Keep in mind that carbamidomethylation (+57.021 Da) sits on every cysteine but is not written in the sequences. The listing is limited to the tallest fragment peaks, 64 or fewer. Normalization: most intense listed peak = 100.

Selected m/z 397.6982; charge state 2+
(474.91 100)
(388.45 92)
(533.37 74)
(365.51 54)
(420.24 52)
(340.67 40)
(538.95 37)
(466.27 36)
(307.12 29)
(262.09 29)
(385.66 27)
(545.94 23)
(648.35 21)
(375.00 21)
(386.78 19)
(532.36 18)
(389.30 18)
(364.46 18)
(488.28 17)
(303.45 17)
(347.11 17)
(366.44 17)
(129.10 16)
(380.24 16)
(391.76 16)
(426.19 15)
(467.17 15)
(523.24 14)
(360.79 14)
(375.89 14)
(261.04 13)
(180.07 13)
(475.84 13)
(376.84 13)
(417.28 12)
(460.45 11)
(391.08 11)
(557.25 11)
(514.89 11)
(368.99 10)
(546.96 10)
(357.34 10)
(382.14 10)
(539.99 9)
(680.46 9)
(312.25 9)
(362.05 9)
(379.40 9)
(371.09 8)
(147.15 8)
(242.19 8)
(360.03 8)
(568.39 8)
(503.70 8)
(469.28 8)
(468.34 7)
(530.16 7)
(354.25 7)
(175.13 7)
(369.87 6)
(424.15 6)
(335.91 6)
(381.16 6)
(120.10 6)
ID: GGM[+15.9949]ILCK
Match confidence: almost certain, 99%
Lower-ranked matches: -
Mods: oxidation on M3
Elemental formula: C32H59N9O10S2
Explained intensity: 32%
Backbone bonds with an ion: 5 of 6
From protein: Serine hydroxymethyltransferase (glyA, A6QIV7)
Precursor neutral mass: 793.382 Da
Order not shown by the fragments: none
Explained peaks: parent-H2O 2+ (388.45), y4 (533.37), y3 (420.24), y5 2+ (340.67), y2 (307.12), b3 (262.09), b6 (648.35), b5 (488.28), y1-H2O (129.10), y5 (680.46), y1 (147.15)

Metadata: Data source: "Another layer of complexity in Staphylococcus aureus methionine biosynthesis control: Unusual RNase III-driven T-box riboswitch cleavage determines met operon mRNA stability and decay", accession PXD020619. This sample is of Staphylococcus aureus subsp. aureus str. Newman origin. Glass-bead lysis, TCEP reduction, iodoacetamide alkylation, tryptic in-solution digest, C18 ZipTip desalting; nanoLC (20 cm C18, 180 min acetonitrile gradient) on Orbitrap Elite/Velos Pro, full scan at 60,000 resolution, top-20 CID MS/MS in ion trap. Conditions of this sample: strain: Newman; material: cells; medium: chemically defined medium without methionine; treatment: methionine addition after methionine deprivation; dose: 10 mM methionine; time: 60 min after methionine addition; method: Orbitrap Elite, label-free. Digestion was done with trypsin. Fragmentation used: CID. The fragment scans are low resolution (about ±0.5 m/z).